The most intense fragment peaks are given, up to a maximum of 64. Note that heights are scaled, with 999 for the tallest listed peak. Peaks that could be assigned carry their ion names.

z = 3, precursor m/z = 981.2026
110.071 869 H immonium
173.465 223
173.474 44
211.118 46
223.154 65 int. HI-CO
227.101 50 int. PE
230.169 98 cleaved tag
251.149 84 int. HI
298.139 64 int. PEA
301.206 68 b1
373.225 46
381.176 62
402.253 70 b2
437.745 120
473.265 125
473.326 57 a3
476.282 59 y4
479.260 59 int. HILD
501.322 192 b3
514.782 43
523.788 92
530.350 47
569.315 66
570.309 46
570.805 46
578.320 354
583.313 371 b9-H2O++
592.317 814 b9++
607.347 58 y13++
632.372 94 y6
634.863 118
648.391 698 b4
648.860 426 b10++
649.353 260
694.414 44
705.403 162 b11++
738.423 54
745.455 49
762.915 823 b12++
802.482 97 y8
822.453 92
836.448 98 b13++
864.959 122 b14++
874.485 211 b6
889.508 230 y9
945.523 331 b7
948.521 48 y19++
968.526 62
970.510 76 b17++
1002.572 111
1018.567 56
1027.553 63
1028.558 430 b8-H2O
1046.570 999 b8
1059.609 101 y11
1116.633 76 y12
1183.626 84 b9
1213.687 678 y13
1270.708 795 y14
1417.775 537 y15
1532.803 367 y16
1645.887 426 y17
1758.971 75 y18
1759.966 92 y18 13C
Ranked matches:
1. (+229.16)-ATVFPEATHILDFGPGGISGLGVLTSR | high, 99%
Elemental formula: C131[13C]4H214N33[15N]O39; Calculated monoisotopic mass: 2940.5912 Da; Share of listed intensity explained: 83%; Bonds covered: 20 of 26; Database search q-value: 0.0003; From protein: Fatty acid synthase subunit beta (CTHT_0037750, G0S867); Position in protein: 504-530; Species: Chaetomium thermophilum; Measured neutral mass: 2940.586 Da; Order not fixed by the main ion series: P5-E6, G20-L21, G22-V23, L24-R27

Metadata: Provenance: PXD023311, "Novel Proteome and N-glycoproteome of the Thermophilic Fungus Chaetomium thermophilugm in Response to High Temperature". Sample origin: Thermochaetoides thermophila. Sample details: strain: CGMCC 3.17990; material: mycelium; medium: CCM medium; time: 3 days growth; temperature: 30, 50 and 55 °C mixed in one TMT set; fraction: 4. enzyme=trypsin. Spectra were acquired by HCD fragmentation; the instrument was Q Exactive Plus.